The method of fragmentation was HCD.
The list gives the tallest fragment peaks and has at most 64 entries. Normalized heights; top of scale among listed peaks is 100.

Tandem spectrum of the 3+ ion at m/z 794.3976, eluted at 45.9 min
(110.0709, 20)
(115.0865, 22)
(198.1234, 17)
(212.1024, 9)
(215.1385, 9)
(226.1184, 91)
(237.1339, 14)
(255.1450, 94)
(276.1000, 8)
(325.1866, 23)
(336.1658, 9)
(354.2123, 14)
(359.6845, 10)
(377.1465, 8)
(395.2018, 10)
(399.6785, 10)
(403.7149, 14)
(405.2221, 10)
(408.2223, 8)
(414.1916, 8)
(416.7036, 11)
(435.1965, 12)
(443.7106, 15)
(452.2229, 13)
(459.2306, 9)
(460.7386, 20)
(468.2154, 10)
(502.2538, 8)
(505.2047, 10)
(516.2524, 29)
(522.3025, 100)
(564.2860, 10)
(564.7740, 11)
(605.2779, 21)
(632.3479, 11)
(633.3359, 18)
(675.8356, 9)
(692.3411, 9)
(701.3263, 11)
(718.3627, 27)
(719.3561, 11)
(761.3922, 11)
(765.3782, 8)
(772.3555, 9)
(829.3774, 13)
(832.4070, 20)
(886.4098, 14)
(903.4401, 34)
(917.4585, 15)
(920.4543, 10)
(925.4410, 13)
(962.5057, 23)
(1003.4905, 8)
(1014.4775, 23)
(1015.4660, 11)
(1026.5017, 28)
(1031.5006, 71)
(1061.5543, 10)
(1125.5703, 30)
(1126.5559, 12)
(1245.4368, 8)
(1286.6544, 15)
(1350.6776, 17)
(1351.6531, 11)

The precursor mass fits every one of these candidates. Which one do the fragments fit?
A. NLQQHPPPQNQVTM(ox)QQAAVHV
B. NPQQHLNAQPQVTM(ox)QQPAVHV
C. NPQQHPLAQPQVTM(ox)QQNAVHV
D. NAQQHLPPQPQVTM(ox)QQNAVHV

B = NPQQHLNAQPQVTM(ox)QQPAVHV.

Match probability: 99%
Peak assignments: 110.0709 [H immonium], 198.1234 [int. PQ-CO], 212.1024 [b2], 226.1184 [int. PQ], 237.1339 [y2-H2O], 255.1450 [y2], 276.1000 [int. M(ox)Q], 325.1866 [int. PQV], 354.2123 [y3], 359.6845 [b6++], 377.1465 [int. TM(ox)Q], 405.2221 [int. PAVH], 416.7036 [b7++], 443.7106 [b8-NH3++], 452.2229 [b8++], 468.2154 [b4], 505.2047 [int. TM(ox)QQ], 516.2524 [b9++], 522.3025 [y5], 564.7740 [b10++], 605.2779 [b5], 633.3359 [y6-NH3], 675.8356 [y12++], 701.3263 [b6-NH3], 718.3627 [b6], 761.3922 [y7-NH3], 832.4070 [b7], 886.4098 [b8-NH3], 903.4401 [b8], 962.5057 [y9-CH4SO], 1014.4775 [b18++], 1026.5017 [y9], 1031.5006 [b9], 1125.5703 [y10], 1350.6776 [y12]